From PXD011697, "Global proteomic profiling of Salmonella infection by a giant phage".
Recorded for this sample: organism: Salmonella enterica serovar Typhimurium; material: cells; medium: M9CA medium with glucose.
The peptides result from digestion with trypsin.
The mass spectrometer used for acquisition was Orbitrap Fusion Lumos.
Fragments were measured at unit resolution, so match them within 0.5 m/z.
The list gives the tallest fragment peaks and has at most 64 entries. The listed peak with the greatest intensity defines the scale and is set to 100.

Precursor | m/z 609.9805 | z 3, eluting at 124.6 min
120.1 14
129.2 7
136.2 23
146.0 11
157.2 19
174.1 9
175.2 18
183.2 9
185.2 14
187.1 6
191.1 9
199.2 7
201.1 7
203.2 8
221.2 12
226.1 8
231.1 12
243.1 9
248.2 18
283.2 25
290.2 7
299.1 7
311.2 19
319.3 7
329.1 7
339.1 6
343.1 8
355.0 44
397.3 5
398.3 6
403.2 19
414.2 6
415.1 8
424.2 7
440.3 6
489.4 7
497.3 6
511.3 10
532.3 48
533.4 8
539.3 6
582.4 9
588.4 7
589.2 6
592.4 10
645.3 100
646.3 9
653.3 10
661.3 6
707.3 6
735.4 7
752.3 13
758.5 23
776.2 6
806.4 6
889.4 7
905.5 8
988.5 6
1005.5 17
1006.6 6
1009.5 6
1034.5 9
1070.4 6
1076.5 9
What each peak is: 120.1 is imm. F, 136.2 is imm. Y, 157.2 is y1-H2O, 175.2 is y1, 290.2 is y2, 311.2 is b2, 403.2 is y3, 424.2 is b3, 532.3 is y4, 533.4 is y4 isotope, 539.3 is b4, 588.4 is y10^2+, 592.4 is b10^2+, 645.3 is y5, 646.3 is y5 isotope, 653.3 is b5, 752.3 is b6, 758.5 is y6, 988.5 is y8-NH3, 1005.5 is y8, 1006.6 is y8 isotope, 1070.4 is b9, 1076.5 is y9
Shortlist: {"YFLDNVAGW[Trp->Kynurenin]ILELDR": 0.90}
PTMs: oxidation to kynurenine on W9 | Molecular formula: C85H126N20O25 | Theoretical neutral mass: 1826.9203 Da | Precursor error: -0.3 ppm | Explained intensity: 51% | Bonds covered: 12 of 14 | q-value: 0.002 | Observed mass: 1826.920 Da | Residues the ladder does not order: Y1-F2, G8-W9